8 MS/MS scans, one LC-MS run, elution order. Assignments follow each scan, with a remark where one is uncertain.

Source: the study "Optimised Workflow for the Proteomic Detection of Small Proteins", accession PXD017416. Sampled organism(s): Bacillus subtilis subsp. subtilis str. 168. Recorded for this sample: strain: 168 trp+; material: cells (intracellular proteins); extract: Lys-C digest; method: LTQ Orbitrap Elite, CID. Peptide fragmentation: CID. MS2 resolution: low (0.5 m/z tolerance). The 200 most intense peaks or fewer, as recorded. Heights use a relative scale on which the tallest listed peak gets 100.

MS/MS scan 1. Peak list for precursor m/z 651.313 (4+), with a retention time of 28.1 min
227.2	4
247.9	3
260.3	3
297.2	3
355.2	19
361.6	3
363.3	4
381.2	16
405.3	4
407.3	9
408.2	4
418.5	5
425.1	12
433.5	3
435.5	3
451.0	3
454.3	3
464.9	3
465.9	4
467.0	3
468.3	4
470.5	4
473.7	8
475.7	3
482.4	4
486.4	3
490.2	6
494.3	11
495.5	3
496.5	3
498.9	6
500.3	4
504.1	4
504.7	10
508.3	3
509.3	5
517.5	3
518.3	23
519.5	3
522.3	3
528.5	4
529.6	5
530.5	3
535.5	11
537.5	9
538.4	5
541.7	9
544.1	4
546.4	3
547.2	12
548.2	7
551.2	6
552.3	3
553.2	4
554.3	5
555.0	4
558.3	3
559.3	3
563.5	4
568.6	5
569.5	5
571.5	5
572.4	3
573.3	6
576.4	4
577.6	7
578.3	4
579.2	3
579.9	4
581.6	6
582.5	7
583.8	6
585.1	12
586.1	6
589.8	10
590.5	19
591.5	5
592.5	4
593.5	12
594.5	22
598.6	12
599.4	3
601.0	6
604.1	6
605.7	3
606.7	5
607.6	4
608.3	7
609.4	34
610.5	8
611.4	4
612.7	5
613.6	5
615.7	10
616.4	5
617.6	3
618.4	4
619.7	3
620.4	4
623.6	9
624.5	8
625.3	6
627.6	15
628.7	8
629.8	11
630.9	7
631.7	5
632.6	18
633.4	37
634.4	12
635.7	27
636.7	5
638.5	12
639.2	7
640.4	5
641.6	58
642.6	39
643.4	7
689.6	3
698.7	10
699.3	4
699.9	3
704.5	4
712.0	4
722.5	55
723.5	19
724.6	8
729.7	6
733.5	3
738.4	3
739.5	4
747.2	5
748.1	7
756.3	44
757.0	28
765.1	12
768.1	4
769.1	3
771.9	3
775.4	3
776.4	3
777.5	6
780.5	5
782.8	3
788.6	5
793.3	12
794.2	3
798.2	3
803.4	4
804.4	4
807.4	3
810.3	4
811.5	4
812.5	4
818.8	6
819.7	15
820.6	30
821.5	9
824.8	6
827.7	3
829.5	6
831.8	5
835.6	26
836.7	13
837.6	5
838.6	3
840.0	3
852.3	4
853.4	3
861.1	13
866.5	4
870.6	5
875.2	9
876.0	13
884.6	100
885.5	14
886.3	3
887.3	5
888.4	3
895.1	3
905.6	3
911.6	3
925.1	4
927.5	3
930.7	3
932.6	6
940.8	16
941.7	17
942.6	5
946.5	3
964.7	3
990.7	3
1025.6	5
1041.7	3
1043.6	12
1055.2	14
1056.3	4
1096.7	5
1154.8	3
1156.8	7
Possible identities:
1. RGM(ox)MTTVHSYTN(deam)DQQILDLPHK (confidence 0.55)
2. RGMM(ox)TTVHSYTNDQQ(deam)ILDLPHK (confidence 0.15)
3. RGM(ox)MTTVHSYTNDQQ(deam)ILDLPHK (confidence 0.15)
4. RGM(ox)MTTVHSYTNDQ(deam)QILDLPHK (confidence 0.10)
Protein: Glyceraldehyde-3-phosphate dehydrogenase 1 (gapA, P09124)
Location: 172-193
Organism: Bacillus subtilis
Identified fragments (top candidate): y3 at 381.2 | y4 at 494.3 | y5 at 609.4 | y5 isotope at 610.5 | b11++ at 641.6 | y6 at 722.5 | y6 isotope at 723.5 | b13++ at 756.3 | b7 or y13++ at 793.3 | b14++ at 820.6 | y7 at 835.6 | y7 isotope at 836.7 | b15++ at 884.6 | b16++ at 940.8 | b18++ at 1055.2

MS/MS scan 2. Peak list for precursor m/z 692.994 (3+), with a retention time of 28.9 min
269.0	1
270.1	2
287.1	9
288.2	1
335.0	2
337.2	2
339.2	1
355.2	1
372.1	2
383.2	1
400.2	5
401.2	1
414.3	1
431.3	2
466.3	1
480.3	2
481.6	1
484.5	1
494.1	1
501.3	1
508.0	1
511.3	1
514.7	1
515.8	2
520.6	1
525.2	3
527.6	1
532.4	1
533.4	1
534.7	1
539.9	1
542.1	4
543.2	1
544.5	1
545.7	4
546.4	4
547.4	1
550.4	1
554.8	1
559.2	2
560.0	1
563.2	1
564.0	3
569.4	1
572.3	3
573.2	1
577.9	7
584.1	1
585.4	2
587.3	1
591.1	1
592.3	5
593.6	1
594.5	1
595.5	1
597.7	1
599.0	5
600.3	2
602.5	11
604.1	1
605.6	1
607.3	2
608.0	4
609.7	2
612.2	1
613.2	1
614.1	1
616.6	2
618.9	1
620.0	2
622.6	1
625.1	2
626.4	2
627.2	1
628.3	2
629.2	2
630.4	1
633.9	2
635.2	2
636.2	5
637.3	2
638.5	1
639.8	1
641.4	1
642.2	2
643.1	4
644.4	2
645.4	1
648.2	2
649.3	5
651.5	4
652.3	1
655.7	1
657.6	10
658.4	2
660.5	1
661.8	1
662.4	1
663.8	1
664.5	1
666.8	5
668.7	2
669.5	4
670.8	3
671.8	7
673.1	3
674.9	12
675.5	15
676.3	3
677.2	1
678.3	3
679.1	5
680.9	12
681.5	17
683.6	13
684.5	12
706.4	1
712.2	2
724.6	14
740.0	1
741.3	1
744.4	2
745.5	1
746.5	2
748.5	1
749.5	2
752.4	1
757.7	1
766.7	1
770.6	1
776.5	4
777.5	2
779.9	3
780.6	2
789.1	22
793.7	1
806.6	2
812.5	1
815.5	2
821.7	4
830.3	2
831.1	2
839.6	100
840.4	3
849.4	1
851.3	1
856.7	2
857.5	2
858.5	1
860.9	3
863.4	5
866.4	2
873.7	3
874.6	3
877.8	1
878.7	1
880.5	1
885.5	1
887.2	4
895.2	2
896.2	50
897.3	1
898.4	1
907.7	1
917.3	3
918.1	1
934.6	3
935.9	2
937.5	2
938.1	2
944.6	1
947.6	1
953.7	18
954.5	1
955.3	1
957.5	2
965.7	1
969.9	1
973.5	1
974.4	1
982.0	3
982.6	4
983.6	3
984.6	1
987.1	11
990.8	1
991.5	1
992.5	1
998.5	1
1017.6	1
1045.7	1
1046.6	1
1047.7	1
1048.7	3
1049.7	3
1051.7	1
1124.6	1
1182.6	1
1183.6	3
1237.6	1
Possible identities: none found

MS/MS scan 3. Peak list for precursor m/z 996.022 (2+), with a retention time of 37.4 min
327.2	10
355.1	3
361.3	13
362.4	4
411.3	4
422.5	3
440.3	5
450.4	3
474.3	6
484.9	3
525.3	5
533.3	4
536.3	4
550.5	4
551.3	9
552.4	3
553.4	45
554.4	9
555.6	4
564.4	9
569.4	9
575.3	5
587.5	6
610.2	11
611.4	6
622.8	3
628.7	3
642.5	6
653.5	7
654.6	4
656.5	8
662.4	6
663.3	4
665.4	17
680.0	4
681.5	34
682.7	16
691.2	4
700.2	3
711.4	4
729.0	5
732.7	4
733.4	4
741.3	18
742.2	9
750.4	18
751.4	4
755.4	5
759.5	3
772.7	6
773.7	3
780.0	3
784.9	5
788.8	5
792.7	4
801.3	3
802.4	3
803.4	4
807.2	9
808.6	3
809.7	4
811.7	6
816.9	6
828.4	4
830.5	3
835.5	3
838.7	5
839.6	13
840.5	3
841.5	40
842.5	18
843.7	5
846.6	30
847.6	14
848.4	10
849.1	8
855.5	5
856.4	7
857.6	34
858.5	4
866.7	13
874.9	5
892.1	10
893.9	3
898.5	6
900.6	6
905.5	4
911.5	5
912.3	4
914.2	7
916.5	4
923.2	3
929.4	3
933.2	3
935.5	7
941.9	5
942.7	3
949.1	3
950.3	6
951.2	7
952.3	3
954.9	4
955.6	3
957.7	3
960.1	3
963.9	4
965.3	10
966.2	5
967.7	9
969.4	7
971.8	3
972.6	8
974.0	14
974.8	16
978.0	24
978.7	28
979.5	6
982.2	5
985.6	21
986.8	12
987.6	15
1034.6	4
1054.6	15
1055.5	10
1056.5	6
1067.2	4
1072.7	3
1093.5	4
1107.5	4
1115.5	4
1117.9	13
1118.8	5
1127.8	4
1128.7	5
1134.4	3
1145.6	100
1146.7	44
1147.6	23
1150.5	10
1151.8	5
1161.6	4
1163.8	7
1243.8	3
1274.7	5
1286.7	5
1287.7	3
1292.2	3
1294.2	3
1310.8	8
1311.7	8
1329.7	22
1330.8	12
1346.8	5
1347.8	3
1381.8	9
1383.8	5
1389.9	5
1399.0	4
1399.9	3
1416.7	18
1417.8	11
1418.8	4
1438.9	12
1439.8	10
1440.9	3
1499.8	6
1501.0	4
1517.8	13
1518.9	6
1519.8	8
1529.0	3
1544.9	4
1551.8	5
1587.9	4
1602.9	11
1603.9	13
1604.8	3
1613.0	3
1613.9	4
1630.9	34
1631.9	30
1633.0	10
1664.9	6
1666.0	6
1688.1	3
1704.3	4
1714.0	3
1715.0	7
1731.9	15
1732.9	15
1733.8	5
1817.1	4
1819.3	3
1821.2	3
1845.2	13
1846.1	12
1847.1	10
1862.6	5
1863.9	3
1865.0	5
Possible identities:
1. (cam)-LRLLGAC(cam)GSC(cam)PSSTITLK (confidence 0.70)
2. something unlisted (confidence 0.30)
Identified fragments: b2 at 327.2 | y3 at 361.3 | y3 isotope at 362.4 | b3 at 440.3 | y4 at 474.3 | b4 at 553.4 | b4 isotope at 554.4 | y5 at 575.3 | a6 at 653.5 | y6 at 662.4 | b12++ at 665.4 | b6 at 681.5 | b6 isotope at 682.7 | b7 at 841.5 | b7 isotope at 842.5 | y8 at 846.6 | y8 isotope at 847.6 | b16-H2O++ at 857.6 | b16++ at 866.7 | b8 at 898.5 | b9-H2O at 967.7 | b9 at 985.6 | b9 isotope at 986.8 | y10 at 1093.5 | b10-NH3 at 1128.7 | b10 at 1145.6 | b10 isotope at 1146.7 | b12-H2O at 1311.7 | b12 at 1329.7 | b12 isotope at 1330.8 | y13 at 1381.8 | b13 at 1416.7 | b13 isotope at 1417.8 | b14-H2O at 1499.8 | b14 at 1517.8 | b14 isotope at 1518.9 | y15 at 1551.8 | a15 at 1602.9 | b15-NH3 at 1613.9 | b15 at 1630.9 | b15 isotope at 1631.9 | y16 at 1664.9 | y16 isotope at 1666.0 | b16 at 1731.9 | b16 isotope at 1732.9

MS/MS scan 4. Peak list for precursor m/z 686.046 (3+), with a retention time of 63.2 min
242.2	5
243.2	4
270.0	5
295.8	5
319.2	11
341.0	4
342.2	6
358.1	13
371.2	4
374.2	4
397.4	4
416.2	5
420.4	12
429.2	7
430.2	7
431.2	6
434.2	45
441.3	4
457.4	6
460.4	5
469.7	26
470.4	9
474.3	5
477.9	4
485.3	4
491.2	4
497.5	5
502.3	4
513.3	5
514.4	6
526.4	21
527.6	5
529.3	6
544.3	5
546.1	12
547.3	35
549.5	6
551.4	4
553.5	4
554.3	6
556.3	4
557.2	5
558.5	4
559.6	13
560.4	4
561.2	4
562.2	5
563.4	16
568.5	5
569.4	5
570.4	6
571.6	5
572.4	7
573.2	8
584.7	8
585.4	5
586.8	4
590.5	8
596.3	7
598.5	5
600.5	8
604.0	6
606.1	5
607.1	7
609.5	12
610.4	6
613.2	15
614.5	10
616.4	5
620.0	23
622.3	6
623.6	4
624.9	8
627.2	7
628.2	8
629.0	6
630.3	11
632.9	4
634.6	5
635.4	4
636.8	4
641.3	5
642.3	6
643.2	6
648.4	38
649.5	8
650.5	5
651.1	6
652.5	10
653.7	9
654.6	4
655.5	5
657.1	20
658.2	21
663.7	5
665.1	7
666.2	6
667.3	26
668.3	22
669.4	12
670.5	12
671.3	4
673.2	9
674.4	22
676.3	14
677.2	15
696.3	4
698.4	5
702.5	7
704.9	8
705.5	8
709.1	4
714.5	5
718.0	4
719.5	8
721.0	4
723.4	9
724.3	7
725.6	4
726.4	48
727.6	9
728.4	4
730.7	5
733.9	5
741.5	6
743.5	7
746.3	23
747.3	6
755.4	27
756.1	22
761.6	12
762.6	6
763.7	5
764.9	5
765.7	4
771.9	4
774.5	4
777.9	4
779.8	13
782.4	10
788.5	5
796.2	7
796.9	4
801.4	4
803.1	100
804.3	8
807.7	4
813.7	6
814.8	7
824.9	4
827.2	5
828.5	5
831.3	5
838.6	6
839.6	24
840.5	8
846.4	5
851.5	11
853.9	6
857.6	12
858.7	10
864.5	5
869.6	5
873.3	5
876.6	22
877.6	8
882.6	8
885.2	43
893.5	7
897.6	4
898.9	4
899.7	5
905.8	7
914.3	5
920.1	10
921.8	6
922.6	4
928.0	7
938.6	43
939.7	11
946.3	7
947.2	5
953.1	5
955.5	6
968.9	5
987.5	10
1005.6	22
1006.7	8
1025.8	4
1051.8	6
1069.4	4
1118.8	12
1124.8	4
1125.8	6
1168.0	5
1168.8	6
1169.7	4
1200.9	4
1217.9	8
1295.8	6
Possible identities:
1. (cam)-VIDNNIIVLEDLTLDTAK (confidence 0.55)
2. VID(cam)NNIIVLEDLTLDTAK (confidence 0.10)
3. something unlisted (confidence 0.35)
Identified fragments (top candidate): y3 at 319.2 | y4 at 434.2 | b9++ at 526.4 | y5 at 547.3 | y11++ at 609.5 | b5 at 613.2 | y6 at 648.4 | y6 isotope at 649.5 | y12-H2O++ at 657.1 | b6 at 726.4 | b6 isotope at 727.6 | b13++ at 755.4 | y7 at 761.6 | y7 isotope at 762.6 | y14++ at 779.8 | b14-H2O++ at 803.1 | b7 at 839.6 | b7 isotope at 840.5 | y8 at 876.6 | y8 isotope at 877.6 | y16-H2O++ at 885.2 | b16++ at 920.1 | b8 at 938.6 | b8 isotope at 939.7 | y9-H2O at 987.5 | y9 at 1005.6 | y9 isotope at 1006.7 | y10 at 1118.8 | y11 at 1217.9 | b11 at 1295.8

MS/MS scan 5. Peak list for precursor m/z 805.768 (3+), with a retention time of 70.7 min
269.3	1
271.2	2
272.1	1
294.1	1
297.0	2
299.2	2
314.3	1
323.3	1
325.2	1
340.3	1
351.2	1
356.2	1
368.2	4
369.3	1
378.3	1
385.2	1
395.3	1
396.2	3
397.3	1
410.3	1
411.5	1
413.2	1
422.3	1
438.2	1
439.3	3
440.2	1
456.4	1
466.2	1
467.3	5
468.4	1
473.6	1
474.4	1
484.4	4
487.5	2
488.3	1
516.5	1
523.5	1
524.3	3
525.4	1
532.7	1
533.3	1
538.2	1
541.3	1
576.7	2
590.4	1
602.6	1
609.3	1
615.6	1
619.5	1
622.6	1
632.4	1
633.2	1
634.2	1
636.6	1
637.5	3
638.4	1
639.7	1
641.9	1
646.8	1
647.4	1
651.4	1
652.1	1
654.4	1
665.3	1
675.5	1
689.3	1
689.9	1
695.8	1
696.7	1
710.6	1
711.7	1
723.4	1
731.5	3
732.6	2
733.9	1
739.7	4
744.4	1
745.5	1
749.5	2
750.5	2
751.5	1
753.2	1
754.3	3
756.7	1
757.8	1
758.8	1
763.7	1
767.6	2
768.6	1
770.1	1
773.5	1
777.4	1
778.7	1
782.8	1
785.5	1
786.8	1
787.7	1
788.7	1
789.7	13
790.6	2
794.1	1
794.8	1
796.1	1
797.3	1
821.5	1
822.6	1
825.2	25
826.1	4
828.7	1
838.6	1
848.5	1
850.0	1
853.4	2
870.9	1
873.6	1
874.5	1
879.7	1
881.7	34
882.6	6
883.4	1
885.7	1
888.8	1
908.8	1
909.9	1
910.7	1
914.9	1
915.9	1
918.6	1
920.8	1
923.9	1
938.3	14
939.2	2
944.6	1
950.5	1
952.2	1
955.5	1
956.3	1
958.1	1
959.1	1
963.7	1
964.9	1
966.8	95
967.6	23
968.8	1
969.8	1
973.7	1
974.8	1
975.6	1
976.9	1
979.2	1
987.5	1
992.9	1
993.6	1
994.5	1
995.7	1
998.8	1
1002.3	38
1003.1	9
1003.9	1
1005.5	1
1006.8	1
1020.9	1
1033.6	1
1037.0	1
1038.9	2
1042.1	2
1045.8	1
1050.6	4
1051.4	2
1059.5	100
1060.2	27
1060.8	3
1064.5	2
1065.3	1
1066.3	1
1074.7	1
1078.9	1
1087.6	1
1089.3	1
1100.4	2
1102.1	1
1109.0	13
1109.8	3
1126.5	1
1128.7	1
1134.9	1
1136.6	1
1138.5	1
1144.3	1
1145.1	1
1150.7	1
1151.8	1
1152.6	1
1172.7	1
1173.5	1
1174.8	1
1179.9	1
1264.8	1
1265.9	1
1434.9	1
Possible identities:
1. AGAVNAGLLAAQ(deam)ILSAFDEDLARK (confidence 0.95)
Protein: N5-carboxyaminoimidazole ribonucleotide mutase (purE, P12044)
Location: 119-142
Organism: Bacillus subtilis
Identified fragments: b4 at 299.2 | b5-NH3 at 396.2 | b5-NH3 isotope at 397.3 | b6-NH3 at 467.3 | b6-NH3 isotope at 468.4 | b6 at 484.4 | b7-NH3 at 524.3 | b7-NH3 isotope at 525.4 | y6 at 731.5 | y21+++ at 739.7 | b9-NH3 at 750.5 | y13++ at 754.3 | y14++ at 789.7 | y15++ at 825.2 | y16++ at 881.7 | y17++ at 938.3 | y18++ at 966.8 | y19++ at 1002.3 | y20++ at 1059.5 | y21++ at 1109.0

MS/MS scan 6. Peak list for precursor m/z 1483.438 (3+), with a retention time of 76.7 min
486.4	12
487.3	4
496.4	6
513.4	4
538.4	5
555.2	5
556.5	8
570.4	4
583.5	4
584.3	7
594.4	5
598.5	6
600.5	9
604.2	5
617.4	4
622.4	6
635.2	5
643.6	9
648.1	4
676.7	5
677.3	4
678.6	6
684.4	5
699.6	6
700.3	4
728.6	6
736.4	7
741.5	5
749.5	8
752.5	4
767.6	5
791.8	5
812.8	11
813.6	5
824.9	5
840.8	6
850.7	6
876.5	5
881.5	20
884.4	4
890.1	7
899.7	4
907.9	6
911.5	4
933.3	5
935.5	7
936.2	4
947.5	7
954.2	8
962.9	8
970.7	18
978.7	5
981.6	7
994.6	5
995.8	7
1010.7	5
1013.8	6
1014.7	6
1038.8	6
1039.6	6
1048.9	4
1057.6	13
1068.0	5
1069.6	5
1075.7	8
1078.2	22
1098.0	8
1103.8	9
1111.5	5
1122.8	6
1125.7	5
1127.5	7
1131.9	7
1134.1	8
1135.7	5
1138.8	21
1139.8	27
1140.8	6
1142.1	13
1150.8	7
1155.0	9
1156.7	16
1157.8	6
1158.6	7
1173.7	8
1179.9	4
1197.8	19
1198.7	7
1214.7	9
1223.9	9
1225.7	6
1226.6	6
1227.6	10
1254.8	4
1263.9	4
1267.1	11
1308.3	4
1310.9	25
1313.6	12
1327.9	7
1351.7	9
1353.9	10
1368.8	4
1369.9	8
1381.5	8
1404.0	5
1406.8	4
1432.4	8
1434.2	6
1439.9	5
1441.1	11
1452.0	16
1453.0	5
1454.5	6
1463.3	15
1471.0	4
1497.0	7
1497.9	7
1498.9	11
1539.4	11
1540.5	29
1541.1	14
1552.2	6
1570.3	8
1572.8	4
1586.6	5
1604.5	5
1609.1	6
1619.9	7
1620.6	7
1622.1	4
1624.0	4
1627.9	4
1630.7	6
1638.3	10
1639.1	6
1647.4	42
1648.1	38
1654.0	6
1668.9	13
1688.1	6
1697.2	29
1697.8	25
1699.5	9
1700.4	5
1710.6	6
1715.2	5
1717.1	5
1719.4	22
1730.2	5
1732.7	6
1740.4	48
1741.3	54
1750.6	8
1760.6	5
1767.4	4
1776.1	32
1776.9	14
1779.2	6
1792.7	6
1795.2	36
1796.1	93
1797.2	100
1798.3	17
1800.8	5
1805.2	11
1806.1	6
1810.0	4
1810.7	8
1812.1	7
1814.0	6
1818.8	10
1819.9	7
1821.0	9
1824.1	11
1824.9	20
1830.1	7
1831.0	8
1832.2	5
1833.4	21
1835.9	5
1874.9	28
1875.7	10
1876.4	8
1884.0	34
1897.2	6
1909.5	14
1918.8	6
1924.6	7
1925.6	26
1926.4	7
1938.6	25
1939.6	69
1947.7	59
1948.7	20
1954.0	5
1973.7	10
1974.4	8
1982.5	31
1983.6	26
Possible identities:
1. PETIDQTNASVSQSQQDLIDQLLKPEVQ(deam)ESLTVLVDQLPK (confidence 0.20)
2. PETIDQTNASVSQSQQDLIDQ(deam)LLKPEVQESLTVLVDQLPK (confidence 0.15)
3. PETIDQTNASVSQSQQ(deam)DLIDQLLKPEVQESLTVLVDQLPK (confidence 0.05)
4. PETIDQTNASVSQSQ(deam)QDLIDQLLKPEVQESLTVLVDQLPK (confidence 0.05)
5. something unlisted (confidence 0.55)
Identified fragments (top candidate): b5 at 556.5 | y5 at 600.5 | b6 at 684.4 | b8-H2O at 881.5 | y8 at 911.5 | b10 at 1057.6 | y19++ at 1075.7 | y10 at 1125.7 | y20++ at 1139.8 | b11 at 1156.7 | b11 isotope at 1157.8 | y27++ at 1539.4 | b15 at 1586.6 | b16-NH3 at 1697.8 | y31++ at 1740.4 | y16 at 1796.1 | y16 isotope at 1797.2 | b33++ at 1818.8 | b36-H2O++ at 1973.7 | b36++ at 1982.5

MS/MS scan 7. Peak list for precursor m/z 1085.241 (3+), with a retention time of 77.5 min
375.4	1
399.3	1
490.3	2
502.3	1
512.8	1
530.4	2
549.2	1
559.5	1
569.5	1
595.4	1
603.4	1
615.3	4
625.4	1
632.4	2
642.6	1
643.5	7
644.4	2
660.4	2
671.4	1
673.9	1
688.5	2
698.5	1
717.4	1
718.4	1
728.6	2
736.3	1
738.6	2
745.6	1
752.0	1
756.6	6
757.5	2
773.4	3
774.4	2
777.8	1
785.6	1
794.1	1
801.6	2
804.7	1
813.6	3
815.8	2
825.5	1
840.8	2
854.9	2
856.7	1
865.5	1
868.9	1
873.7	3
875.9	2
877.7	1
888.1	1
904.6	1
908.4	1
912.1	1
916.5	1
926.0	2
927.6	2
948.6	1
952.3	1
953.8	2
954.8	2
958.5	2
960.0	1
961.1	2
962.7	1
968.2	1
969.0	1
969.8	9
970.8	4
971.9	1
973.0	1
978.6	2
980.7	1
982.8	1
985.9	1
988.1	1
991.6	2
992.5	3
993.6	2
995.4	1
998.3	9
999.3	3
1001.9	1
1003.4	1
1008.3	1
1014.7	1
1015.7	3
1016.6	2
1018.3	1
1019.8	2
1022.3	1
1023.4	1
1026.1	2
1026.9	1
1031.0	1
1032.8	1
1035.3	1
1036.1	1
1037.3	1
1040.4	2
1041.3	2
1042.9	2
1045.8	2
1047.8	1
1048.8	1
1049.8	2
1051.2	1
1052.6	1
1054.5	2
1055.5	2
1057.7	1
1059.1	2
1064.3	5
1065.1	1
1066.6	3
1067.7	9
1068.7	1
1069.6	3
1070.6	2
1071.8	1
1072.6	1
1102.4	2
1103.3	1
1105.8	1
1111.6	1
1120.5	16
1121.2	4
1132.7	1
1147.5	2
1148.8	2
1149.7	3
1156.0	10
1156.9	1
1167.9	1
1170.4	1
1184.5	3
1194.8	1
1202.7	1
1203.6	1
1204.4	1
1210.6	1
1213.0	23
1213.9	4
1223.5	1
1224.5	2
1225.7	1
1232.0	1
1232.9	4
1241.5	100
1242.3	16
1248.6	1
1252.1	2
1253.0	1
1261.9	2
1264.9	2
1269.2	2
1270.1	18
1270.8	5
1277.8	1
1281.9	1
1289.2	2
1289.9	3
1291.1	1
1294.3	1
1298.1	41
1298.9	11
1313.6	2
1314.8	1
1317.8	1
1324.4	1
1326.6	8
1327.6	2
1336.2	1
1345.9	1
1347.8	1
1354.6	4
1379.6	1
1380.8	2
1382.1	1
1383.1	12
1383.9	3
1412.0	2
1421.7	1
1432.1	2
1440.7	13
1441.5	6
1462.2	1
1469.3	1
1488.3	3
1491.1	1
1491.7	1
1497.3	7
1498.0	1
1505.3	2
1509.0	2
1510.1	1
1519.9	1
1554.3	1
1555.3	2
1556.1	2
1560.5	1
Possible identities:
1. (cam)-GFIDGLLGNASTLSTAAVQEELAHILLEGEK (confidence 0.55)
2. GFID(cam)GLLGNASTLSTAAVQEELAHILLEGEK (confidence 0.05)
3. something unlisted (confidence 0.40)
Identified fragments (top candidate): b4 at 490.3 | b6 at 660.4 | b7 at 773.4 | b7 isotope at 774.4 | y17++ at 926.0 | y18++ at 969.8 | y29+++ or b10-NH3 at 998.3 | b10 at 1015.7 | b10 isotope at 1016.6 | y19++ at 1026.1 | b21++ at 1066.6 | y20-H2O++ at 1067.7 | y21++ at 1120.5 | y22++ at 1156.0 | y23++ at 1213.0 | y24++ at 1241.5 | y25++ at 1298.1 | y27++ at 1383.1 | y28++ at 1440.7

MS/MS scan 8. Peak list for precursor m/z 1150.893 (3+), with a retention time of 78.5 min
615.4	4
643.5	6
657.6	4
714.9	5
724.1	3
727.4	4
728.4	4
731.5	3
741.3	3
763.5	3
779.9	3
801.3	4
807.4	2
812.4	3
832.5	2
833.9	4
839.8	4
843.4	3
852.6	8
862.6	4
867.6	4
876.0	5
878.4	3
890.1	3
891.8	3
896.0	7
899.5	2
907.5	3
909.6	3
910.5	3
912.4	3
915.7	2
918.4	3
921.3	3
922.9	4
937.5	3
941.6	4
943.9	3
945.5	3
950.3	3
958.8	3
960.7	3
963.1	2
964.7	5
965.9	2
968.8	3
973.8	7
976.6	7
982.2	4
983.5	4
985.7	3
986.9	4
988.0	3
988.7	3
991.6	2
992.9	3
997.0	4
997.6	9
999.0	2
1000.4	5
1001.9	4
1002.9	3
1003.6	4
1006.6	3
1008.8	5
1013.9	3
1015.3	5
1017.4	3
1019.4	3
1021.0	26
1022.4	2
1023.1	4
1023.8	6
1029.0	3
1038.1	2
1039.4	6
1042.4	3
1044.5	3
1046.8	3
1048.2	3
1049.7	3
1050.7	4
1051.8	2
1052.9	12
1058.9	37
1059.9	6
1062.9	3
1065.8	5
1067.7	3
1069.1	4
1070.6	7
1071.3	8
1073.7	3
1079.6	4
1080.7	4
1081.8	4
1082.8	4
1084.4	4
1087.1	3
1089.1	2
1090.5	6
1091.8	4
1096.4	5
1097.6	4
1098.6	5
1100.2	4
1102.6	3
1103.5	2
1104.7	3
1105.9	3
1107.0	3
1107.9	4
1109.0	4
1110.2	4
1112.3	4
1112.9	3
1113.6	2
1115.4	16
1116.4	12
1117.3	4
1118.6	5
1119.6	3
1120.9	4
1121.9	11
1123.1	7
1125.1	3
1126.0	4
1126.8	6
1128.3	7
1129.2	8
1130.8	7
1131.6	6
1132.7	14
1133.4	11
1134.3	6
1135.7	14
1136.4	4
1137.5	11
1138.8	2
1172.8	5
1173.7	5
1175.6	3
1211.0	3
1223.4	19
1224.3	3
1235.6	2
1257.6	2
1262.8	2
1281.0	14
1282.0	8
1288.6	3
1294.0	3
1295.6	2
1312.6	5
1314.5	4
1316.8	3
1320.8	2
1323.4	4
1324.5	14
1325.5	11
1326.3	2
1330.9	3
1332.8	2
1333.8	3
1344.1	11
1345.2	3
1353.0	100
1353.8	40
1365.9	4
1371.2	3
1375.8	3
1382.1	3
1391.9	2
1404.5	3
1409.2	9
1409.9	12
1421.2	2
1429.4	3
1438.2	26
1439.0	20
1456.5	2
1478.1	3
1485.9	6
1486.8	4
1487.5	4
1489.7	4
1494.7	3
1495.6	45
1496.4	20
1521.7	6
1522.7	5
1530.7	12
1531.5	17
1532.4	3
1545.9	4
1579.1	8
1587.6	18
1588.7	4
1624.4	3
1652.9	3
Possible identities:
1. YLLAN(deam)GLGSDTDIAVQDDIEEEESLDIVRQ(deam)K (confidence 0.75)
2. YLLAN(deam)GLGSDTDIAVQ(deam)DDIEEEESLDIVRQK (confidence 0.10)
3. YLLANGLGSDTDIAVQDDIEEEESLDIVRQ(deam)K selected as M+1 (confidence 0.10)
Protein: Ribosome hibernation promotion factor (yvyD, P28368)
Location: 107-137
Organism: Bacillus subtilis
Identified fragments (top candidate): y14++ at 852.6 | y27+++ at 997.6 | b20++ or y29-H2O+++ at 1052.9 | y18++ or y29+++ at 1058.9 | y19++ at 1115.4 | y21++ at 1223.4 | y22++ or b24-H2O++ at 1281.0 | y23++ at 1324.5 | y24-H2O++ at 1344.1 | y24++ at 1353.0 | y25++ at 1409.9 | y26++ at 1438.2 | y27++ at 1495.6 | y28++ at 1531.5 | y29++ at 1587.6